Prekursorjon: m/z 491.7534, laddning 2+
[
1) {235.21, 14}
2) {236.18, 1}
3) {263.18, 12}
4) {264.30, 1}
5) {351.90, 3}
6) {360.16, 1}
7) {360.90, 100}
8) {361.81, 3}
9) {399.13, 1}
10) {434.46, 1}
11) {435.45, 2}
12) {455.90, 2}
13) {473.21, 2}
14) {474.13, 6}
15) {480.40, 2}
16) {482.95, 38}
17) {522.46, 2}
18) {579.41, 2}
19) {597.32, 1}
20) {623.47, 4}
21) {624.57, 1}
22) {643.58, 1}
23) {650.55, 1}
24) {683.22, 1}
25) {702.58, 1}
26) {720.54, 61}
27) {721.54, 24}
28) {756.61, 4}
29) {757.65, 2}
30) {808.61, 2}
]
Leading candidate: DFPTSFIR
Certainty: 0.99
Molecular formula: C46H67N11O13 | Matched intensity: 88% | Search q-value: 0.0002 | Organism: Selaginella moellendorffii
Interpreted peaks:
m/z 360.90: y6(2+)
m/z 720.54: y6
m/z 482.95: prec-18(2+)
m/z 721.54: y6+i
m/z 235.21: a2
m/z 263.18: b2
m/z 623.47: y5
m/z 351.90: y6-18(2+)
m/z 435.45: y3
m/z 624.57: y5+i

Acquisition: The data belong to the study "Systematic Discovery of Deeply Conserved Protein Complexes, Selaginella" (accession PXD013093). Species of origin: Selaginella moellendorffii. Sample conditions: run type: fraction series; material: green tissue; extract: native protein extract, size exclusion chromatography; fraction: SEC fraction 05. The proteins underwent trypsin digestion. Spectrometer: Orbitrap Fusion Lumos. Fragment masses are of low resolution, good to about 0.5 m/z.